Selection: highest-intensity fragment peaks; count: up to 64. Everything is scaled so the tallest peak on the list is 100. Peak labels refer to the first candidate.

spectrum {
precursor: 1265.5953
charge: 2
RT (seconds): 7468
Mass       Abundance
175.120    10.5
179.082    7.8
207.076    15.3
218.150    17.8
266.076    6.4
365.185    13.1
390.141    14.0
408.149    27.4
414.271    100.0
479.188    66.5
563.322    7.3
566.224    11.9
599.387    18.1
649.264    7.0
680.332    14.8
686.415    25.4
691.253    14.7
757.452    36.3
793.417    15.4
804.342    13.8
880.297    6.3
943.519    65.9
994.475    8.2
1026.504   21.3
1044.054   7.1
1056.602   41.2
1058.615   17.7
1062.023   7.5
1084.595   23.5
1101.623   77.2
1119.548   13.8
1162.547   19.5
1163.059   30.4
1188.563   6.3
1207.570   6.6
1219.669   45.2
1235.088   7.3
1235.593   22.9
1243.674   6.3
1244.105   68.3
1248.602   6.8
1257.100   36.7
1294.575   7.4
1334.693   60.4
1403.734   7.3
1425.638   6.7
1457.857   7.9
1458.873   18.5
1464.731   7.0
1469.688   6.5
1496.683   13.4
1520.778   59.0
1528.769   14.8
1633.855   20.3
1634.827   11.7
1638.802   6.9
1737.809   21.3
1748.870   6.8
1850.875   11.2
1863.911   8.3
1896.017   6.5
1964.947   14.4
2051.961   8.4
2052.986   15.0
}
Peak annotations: y2+ = 218.150; y4+ = 414.271; y6+ = 599.387; y7+ = 686.415; y8+ = 757.452; y10+ = 943.519; y11+ = 1056.602; y12+ = 1219.669; y13+ = 1334.693; y14+ = 1520.778; y15+ = 1633.855; y16+ = 1748.870; y17+ = 1863.911; y18+ = 1964.947; y19+ = 2051.961; y19++ = 1026.504; y20++ = 1062.023; y22++ = 1162.547; b1+ = 207.076; b3+ = 408.149; b4+ = 479.188; b5+ = 566.224; b3-H2O+ = 390.141; b6-H2O+ = 649.264; b8-NH3+ = 880.297; a1+ = 179.082
Leading candidate: [Carbamyl]-YSNASTDDLWDYLGEASGKPVAK [very likely, 85%]
Molecular formula: C111H164N28O40
Matched intensity: 55%
Bond coverage: 17 of 22
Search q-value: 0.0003
From protein: Aminopeptidase (NEMVEDRAFT_v1g240852, A7RUV9)
Residues: 422-444

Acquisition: Organism(s): Nematostella vectensis. The peptides result from digestion with trypsin. Mass spectrometer: Q Exactive. Fragmentation method: HCD.